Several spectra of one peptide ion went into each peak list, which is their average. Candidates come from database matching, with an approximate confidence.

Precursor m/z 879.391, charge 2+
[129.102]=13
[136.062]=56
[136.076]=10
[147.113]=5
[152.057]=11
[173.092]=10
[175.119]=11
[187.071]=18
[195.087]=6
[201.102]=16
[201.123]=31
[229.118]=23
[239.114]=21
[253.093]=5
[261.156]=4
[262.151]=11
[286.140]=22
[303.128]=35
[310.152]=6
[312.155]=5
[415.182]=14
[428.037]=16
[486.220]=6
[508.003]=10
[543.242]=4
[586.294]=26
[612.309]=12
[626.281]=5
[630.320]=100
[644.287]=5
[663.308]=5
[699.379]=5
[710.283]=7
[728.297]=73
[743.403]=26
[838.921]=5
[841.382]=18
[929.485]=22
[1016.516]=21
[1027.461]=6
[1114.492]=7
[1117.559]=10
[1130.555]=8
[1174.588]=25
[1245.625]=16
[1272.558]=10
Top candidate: DLGEAGTSWLPTTS(+79.97)SR (tentative) or DLGEAGTSWLPTT(+79.97)SSR (speculative) or DLGEAGTSWLPT(+79.97)TSSR (speculative) or DLGEAGTSWLPTTSS(+79.97)R (speculative)
The fragments leave the site open.
Fragment assignments, taking the likeliest candidate: 175.119 [y1]; 187.071 [internal GE]; 201.123 [a2]; 229.118 [b2]; 262.151 [y2]; 286.140 [b3]; 415.182 [b4]; 486.220 [b5]; 543.242 [b6]; 626.281 [b7-H2O]; 630.320 [y6-H3PO4]; 644.287 [b7]; 710.283 [y6-H2O]; 728.297 [y6]; 743.403 [y7-H3PO4]; 841.382 [y7]; 929.485 [y8-H3PO4]; 1016.516 [y9-H3PO4]; 1027.461 [y8]; 1114.492 [y9]; 1117.559 [y10-H3PO4]; 1174.588 [y11-H3PO4]; 1245.625 [y12-H3PO4]; 1272.558 [y11]

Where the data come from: Species sampled: Escherichia coli. Fragmentation used: HCD.